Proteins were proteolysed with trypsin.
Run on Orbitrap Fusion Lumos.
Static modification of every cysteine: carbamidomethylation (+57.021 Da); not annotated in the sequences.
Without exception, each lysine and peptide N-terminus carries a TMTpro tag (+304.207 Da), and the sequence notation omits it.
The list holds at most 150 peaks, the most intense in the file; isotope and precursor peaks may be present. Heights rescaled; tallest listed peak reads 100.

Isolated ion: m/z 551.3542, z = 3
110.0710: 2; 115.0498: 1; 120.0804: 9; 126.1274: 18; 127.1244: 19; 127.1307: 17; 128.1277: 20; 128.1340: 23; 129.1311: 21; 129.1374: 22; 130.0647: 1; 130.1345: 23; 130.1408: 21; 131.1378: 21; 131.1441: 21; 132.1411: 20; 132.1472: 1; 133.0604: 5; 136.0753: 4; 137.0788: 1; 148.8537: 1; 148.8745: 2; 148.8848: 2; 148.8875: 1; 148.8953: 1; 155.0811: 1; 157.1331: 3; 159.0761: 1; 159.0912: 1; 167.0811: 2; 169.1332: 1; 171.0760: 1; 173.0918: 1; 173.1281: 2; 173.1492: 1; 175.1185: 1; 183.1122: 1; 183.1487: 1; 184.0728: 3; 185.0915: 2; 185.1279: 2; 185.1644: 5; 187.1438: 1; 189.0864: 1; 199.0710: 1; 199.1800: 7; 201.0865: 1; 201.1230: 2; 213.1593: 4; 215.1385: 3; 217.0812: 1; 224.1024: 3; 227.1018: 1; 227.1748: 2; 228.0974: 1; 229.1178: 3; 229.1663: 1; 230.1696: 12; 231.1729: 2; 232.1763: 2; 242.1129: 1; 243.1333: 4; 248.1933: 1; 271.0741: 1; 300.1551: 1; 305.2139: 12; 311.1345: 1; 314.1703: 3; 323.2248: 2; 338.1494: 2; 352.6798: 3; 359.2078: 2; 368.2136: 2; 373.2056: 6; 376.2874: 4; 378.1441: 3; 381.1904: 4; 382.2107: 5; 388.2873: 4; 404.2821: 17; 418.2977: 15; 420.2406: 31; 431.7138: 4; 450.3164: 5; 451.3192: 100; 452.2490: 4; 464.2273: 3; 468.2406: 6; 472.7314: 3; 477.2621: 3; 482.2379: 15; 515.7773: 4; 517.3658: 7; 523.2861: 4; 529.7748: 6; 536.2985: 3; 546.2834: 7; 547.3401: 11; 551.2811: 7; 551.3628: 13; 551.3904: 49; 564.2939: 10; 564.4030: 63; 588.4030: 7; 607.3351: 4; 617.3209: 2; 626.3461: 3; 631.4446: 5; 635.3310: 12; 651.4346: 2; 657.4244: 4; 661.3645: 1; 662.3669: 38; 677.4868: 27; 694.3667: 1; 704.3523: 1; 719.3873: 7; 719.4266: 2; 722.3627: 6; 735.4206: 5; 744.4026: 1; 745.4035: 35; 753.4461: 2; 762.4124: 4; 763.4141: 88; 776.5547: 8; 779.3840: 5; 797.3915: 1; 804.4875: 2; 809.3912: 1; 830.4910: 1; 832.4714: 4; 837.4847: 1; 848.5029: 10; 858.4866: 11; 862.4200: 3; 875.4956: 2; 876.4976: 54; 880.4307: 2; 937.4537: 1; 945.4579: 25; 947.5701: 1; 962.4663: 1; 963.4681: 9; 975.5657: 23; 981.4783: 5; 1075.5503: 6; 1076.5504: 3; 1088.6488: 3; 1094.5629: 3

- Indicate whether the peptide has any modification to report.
  No modifications to list.

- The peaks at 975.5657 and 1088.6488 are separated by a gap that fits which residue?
  The spacing comes out at 113.0831. That corresponds to leucine or isoleucine (L/I), residue mass 113.0841.

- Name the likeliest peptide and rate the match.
  1. LEDTIVLIK | almost certain

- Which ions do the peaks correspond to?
  reporter 126.1274
reporter 127.1244
reporter 127.1307
reporter 128.1277
reporter 128.1340
reporter 129.1311
reporter 129.1374
reporter 130.1345
reporter 130.1408
reporter 131.1378
reporter 131.1441
reporter 132.1411
reporter 132.1472
internal IV-CO 185.1644
internal TI-CO 187.1438
internal DT-CO 189.0864
internal DT-H2O 199.0710
internal LI-CO 199.1800
internal IV 213.1593
internal TI 215.1385
internal DT 217.0812
internal LI 227.1748
intact tag 305.2139
b1 418.2977
y1 451.3192
b2 547.3401
y2 564.4030
b3 662.3669
y3 677.4868
a4 735.4206
b4-H2O 745.4035
b4 763.4141
y4 776.5547
a5 848.5029
b5-H2O 858.4866
b5 876.4976
a6 947.5701
b6 975.5657
b7 1088.6488

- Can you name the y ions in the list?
  y1, y2, y3 and y4.